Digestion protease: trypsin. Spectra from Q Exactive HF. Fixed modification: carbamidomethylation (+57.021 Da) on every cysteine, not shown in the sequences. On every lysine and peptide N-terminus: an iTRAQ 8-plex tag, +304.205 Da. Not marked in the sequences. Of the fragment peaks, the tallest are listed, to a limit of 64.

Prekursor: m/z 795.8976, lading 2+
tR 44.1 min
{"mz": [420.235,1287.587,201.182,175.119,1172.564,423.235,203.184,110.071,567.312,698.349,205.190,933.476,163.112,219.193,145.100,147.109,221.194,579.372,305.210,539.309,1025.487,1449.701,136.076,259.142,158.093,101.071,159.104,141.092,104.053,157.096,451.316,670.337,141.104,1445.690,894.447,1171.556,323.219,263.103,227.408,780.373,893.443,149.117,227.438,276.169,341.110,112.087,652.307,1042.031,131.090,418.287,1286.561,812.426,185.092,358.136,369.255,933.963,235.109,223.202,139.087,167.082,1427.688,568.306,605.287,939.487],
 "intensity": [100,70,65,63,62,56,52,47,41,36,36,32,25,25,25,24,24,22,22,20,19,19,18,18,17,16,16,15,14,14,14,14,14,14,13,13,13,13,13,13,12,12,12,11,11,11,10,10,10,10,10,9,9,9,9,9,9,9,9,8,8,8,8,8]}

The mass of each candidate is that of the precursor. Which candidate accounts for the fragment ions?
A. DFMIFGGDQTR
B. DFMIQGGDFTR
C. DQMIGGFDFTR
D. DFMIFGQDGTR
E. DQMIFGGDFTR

B; DFMIQGGDFTR. Matched fragment ions of the b and y series: 8 for A, 11 for B, 5 for C, 8 for D and 7 for E.

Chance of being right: 99%
Peaks accounted for:
mz,ion
175.119,y1 +R
276.169,y2 +T
423.235,y3 +F
652.307,y6 +GGD
780.373,y7 +Q
893.443,y8 +I
1171.556,y10 +FM
420.235,b1 +D
567.312,b2 +F
698.349,b3 +M
939.487,b5 +IQ
158.093,y1-NH3
259.142,y2-NH3
539.309,a2
358.136,int. QGGD
101.071,imm(Q)
104.053,imm(M)
112.087,imm(R-NH3)
894.447,y8 isotope